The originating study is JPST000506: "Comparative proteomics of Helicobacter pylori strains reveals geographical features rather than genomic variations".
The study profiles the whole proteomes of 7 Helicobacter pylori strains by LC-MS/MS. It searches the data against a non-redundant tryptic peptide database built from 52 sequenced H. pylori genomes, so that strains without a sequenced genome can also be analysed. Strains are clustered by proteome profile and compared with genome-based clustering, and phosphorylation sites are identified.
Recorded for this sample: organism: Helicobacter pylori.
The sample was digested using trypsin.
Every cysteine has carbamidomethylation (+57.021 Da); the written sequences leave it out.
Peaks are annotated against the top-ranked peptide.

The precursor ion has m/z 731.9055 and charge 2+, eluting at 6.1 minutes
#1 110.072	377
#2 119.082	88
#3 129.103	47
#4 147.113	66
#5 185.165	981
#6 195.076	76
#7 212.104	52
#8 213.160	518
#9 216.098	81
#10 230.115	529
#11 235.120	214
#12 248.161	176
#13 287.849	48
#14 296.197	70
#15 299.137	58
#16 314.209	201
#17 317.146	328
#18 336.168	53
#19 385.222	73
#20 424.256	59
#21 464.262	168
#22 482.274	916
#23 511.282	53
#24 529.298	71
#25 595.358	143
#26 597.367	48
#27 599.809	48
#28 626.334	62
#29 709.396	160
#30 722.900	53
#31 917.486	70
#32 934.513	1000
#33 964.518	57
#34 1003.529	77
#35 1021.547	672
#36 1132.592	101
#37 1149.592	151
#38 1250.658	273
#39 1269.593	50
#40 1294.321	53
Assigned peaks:
ion	m/z
y1 +K	147.11
y2 +T	248.16
y3 +H	385.22
y4 +P	482.27
y5 +L	595.36
y6 +N	709.40
y8 +PQ	934.51
y9 +S	1021.55
y9^2	511.28
y11 +TQ	1250.66
b2 +VI	213.16
b3 +T	314.21
b5 +QS	529.30
y1-18	129.10
y4-18	464.26
y8-17	917.49
y9-18	1003.53
b3-18	296.20
b4-18	424.26
b9-17	964.52
a2	185.17
parent-18^2	722.90
int. TQ-18	212.10
int. QS	216.10
int. TQ	230.12
int. PH	235.12
int. TQS-18	299.14
int. TQS	317.15
int. PHT	336.17
imm. H	110.07
Candidate: VITQSPQNLPHTK [near certain]
Formula: C64H107N19O20; Bonds covered: 10 of 12; Taxon: Helicobacter pylori; Neutral mass: 1461.796 Da